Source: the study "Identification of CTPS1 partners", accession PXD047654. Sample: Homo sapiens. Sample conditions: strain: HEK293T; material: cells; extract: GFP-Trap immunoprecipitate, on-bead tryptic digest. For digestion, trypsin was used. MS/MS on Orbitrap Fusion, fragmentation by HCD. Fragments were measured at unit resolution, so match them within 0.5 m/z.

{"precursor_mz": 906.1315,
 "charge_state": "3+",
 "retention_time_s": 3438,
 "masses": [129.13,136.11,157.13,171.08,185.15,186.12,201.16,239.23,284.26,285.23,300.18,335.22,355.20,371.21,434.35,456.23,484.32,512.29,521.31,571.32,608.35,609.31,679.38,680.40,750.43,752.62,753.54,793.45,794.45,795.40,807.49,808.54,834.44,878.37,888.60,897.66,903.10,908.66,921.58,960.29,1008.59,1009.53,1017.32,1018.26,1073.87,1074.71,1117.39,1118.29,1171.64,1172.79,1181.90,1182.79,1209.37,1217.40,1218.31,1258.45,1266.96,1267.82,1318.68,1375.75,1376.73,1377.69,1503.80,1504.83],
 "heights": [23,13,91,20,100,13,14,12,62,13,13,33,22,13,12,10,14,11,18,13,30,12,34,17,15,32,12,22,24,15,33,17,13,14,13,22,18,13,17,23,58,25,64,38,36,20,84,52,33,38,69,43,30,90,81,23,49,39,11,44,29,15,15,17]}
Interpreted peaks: 129.13 is y1-H2O | 136.11 is imm(Y) | 157.13 is a2 | 185.15 is b2 | 284.26 is b3 | 335.22 is y3 | 355.20 is b4 | 434.35 is y4 | 484.32 is b5 | 521.31 is y5 | 571.32 is b6 | 608.35 is y6 | 609.31 is y6 iso1 | 679.38 is y7 | 680.40 is y7 iso1 | 750.43 is y8 | 752.62 is y15++ | 807.49 is y9 | 808.54 is y9 iso1 | 903.10 is y18++ | 921.58 is y10 | 960.29 is y19++ | 1008.59 is y11 | 1009.53 is y11 iso1 | 1017.32 is y20++ | 1073.87 is y21++ | 1117.39 is y22++ | 1171.64 is y12 | 1181.90 is y23++ | 1217.40 is y24++ | 1266.96 is y25++ | 1318.68 is y13 | 1375.75 is y14 | 1376.73 is y14 iso1 | 1503.80 is y15 | 1504.83 is y15 iso1
Peptide: AIVAESLNNTSIKGFYSNGAASSVSTK - 99%
Mods: none
Elemental formula: C117H190N32O42
Precursor mass error: +0.4 ppm
Explained intensity: 66%
Backbone bonds with an ion: 21 of 26
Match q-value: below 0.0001
Source protein: Replication factor C subunit 1 (RFC1, P35251)
Residues: 688-714